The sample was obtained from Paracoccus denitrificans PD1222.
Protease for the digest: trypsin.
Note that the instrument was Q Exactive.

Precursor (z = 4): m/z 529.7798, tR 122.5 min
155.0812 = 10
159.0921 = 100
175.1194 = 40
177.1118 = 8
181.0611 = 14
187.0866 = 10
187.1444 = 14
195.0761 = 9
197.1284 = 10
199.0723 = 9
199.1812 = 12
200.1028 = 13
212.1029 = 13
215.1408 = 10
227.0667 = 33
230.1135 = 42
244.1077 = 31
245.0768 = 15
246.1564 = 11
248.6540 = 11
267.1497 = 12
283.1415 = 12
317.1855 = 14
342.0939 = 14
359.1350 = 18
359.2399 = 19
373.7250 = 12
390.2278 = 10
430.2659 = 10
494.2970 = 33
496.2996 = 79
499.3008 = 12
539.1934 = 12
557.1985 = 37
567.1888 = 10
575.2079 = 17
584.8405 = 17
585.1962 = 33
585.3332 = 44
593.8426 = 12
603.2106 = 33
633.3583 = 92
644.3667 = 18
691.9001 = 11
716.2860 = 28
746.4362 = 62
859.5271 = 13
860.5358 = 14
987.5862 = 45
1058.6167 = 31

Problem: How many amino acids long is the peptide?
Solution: A total of 19 residues.

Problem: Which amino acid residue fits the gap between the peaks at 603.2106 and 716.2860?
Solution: The spacing comes out at 113.0754. That corresponds to leucine or isoleucine (L/I), residue mass 113.0841.

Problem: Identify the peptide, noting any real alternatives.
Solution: EDDGWILTQAGAILHHLAR
Estimated confidence: 0.99

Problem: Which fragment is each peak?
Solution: 159.0921 W immonium | 633.3583 y(5) | 496.2996 y(4) | 746.4362 y(6) | 987.5862 y(9) | 585.3332 y(11)-NH3^2 | 230.1135 int TQ | 175.1194 y(1) | 585.1962 b(5)-H2O | 603.2106 b(5) | 494.2970 y(9)^2 | 227.0667 b(2)-H2O | 1058.6167 y(10) | 244.1077 int GW | 716.2860 b(6) | 359.2399 y(3) | 359.1350 int DGW | 644.3667 y(12)^2 | 575.2079 a(5) | 245.0768 b(2) | 317.1855 y(5)^2 | 342.0939 b(3)-H2O | 187.1444 int LT-CO | 860.5358 y(7)+i | 859.5271 y(7) | 212.1029 int TQ-H2O | 200.1028 int QA | 593.8426 y(11)^2 | 373.7250 y(6)^2 | 246.1564 y(2) | 248.6540 y(4)^2 | 691.9001 y(13)-H2O^2 | 197.1284 int LT-H2O | 430.2659 y(7)^2 | 215.1408 int LT

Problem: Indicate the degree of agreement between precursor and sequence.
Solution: Calculated m/z 529.7788 implies an error of +1.9 ppm.